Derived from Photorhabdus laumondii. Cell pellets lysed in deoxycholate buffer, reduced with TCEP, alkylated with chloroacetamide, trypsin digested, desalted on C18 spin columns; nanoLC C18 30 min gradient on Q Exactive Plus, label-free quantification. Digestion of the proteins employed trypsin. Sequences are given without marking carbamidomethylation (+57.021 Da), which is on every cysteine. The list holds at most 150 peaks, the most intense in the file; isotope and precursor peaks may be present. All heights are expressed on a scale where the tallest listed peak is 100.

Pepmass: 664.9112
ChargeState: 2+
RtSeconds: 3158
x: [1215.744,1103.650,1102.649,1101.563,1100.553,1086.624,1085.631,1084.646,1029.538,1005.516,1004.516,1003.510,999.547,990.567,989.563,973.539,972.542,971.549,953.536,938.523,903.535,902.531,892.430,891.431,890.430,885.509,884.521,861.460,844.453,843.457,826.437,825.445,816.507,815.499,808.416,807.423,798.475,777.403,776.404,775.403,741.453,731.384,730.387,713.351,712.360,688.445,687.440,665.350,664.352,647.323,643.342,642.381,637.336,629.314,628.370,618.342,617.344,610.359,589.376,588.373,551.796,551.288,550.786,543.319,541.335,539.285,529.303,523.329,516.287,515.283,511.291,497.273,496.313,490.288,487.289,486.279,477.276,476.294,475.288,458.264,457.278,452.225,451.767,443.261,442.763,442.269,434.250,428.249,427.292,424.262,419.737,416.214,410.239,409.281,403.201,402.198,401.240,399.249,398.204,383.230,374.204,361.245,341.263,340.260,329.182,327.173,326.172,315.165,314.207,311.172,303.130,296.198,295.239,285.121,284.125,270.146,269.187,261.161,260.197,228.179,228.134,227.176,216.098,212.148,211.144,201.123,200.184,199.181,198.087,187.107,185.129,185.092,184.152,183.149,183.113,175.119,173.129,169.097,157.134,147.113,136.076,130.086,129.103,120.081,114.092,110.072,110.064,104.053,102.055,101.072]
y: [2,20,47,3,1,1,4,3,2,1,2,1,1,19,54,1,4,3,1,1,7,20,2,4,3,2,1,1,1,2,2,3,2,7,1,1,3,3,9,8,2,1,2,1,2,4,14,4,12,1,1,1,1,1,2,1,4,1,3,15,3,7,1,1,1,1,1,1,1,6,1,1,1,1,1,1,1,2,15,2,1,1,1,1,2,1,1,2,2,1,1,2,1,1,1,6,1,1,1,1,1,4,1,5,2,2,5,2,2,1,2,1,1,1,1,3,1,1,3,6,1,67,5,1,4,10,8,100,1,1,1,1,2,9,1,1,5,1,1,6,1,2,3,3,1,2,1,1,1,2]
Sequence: LIISSQVINTLK - 99%
Modifications: none
Elemental formula: C60H109N15O18
Error: +0.3 ppm
Precursor neutral mass: 1327.808 Da
What each peak is: 199.181 -> a2+, 227.176 -> b2+, 989.563 -> y9+, 1102.649 -> y10+, 902.531 -> y8+, 1103.650 -> y10+ isotope, 990.567 -> y9+ isotope, 475.288 -> y4+, 588.373 -> y5+, 687.440 -> y6+, 201.123 -> int. IS, 200.184 -> a2+ isotope, 903.535 -> y8+ isotope, 815.499 -> y7+, 402.198 -> int. SSQV, 147.113 -> y1+, 228.179 -> b2+ isotope, 173.129 -> int. IS-CO, 340.260 -> b3+, 216.098 -> int. SQ, 1085.631 -> y10-NH3+, 361.245 -> y3+, 972.542 -> y9-NH3+, 688.445 -> y6+ isotope, 798.475 -> y7-NH3+, 971.549 -> y9-H2O+, 1084.646 -> y10-H2O+, 129.103 -> y1-H2O+, 260.197 -> y2+, 589.376 -> y5+ isotope, 816.507 -> y7+ isotope, 476.294 -> y4+ isotope, 329.182 -> int. INT, 416.214 -> int. ISSQ, 885.509 -> y8-NH3+, 101.072 -> imm. Q, 303.130 -> int. SSQ, 427.292 -> b4+, 130.086 -> y1-NH3+, 442.763 -> y8-H2O++, 314.207 -> int. IIS, 315.165 -> int. SQV, 428.249 -> int. SQVI, 741.453 -> b7+, 458.264 -> y4-NH3+, 443.261 -> y8-H2O++ isotope, 884.521 -> y8-H2O+, 183.113 -> int. IS-H2O, 457.278 -> y4-H2O+, 228.134 -> int. QV, 198.087 -> int. SQ-H2O, 409.281 -> b4-H2O+, 311.172 -> int. INT-H2O, 296.198 -> int. IIS-H2O, 442.269 -> int. INTL, 543.319 -> y10-NH3++, 973.539 -> y9-NH3+ isotope, 451.767 -> y8++, 285.121 -> int. SSQ-H2O, 401.240 -> int. IISS, 403.201 -> int. SSQV isotope, 1086.624 -> y10-NH3+ isotope, 486.279 -> y9-H2O++, 496.313 -> b5-H2O+, 341.263 -> b3+ isotope, 399.249 -> y7-H2O++, 642.381 -> b6+